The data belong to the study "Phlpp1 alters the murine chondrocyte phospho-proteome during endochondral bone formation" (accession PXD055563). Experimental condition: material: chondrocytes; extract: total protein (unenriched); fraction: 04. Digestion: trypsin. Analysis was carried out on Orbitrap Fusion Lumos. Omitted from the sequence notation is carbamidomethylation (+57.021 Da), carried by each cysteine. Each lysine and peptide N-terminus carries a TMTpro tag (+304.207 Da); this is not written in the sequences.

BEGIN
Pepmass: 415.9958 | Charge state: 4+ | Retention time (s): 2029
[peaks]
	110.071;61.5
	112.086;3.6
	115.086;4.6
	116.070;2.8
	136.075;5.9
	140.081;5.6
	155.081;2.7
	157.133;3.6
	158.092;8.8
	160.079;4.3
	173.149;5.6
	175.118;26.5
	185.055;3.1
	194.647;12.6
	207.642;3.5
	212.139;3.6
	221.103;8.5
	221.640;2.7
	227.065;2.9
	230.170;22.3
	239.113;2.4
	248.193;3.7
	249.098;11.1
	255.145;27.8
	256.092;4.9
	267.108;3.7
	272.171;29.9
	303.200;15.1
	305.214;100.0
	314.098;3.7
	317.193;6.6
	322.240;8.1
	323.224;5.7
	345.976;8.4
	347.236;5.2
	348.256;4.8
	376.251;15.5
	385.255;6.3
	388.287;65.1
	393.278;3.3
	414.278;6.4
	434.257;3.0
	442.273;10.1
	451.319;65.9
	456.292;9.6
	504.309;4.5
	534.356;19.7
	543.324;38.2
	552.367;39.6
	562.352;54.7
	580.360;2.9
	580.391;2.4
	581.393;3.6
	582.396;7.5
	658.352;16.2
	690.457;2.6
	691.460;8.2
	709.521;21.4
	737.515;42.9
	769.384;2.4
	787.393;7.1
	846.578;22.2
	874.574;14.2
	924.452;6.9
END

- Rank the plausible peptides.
  KHEDSAIPR (confident, 99%)

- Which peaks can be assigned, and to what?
  m/z 110.071: imm H
m/z 112.086: imm R-NH3
m/z 158.092: y1-NH3
m/z 175.118: y1
m/z 255.145: y2-NH3
m/z 272.171: y2
m/z 305.214: tag ion
m/z 385.255: y3
m/z 456.292: y4
m/z 543.324: y5
m/z 658.352: y6
m/z 709.521: a1
m/z 737.515: b1
m/z 769.384: y7-H2O
m/z 787.393: y7
m/z 846.578: a2
m/z 874.574: b2
m/z 924.452: y8

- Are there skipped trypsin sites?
  1: after K1.

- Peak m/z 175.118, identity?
  Ion: y1. m/z: 175.118. Corresponds to the last residue (R), charge 1+.

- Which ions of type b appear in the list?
  b1 and b2.

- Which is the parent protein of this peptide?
  Cell division cycle 5-like protein (Cdc5l, Q6A068), residues 757 to 765; the same sequence is also encoded elsewhere (other genes: 1).